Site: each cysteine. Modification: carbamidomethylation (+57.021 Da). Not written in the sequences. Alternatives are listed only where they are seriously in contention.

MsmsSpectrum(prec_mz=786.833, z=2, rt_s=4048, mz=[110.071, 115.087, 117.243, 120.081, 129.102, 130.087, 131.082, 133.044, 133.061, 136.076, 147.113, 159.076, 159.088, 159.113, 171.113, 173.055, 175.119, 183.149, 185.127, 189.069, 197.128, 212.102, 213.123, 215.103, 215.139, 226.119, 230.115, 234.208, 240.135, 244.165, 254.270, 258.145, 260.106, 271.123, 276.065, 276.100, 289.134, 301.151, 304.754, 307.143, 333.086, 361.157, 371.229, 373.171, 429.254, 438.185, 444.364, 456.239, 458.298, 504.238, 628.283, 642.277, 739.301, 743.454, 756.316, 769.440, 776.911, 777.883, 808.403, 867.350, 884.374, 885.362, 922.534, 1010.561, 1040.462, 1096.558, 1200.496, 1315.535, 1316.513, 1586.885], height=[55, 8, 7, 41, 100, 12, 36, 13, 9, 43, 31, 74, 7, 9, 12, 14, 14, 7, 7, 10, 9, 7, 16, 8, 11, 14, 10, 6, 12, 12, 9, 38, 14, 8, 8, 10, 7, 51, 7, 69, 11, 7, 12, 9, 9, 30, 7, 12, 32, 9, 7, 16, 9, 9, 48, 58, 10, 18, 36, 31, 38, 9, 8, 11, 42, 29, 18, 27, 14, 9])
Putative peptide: SAVDCGVQNGFMCK
Reliability: 99%
Modifications: only the fixed ones | Formula: C63H101N19O22S3 | Explained intensity: 52% | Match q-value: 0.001 | Organism: Nematostella vectensis | Measured neutral mass: 1571.651 Da | Specificity: one end was not made by the enzyme
Fragment ions:
y1: 147.11
y2: 307.14
y3: 438.19
y5: 642.28
y6: 756.32
y7: 884.37
y9: 1040.46
y10: 1200.50
y11: 1315.54
b2: 159.08
b3: 258.15
b4: 373.17
y1-H2O: 129.10
y1-NH3: 130.09
y2-H2O: 289.13
y7-NH3: 867.35
b3-H2O: 240.14
a2: 131.08
int(AV): 171.11
int(VD): 215.10
int(DC): 276.07
int(DCG): 333.09
immonium F: 120.08
immonium C(cam): 133.04

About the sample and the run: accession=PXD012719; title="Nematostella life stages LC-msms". In terms of species, the sample is from Nematostella vectensis. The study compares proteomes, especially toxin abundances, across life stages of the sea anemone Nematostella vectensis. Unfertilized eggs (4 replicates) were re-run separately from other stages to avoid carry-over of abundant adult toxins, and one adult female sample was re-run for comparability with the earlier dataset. The protease here was trypsin. Fragmentation: HCD; instrument: Q Exactive.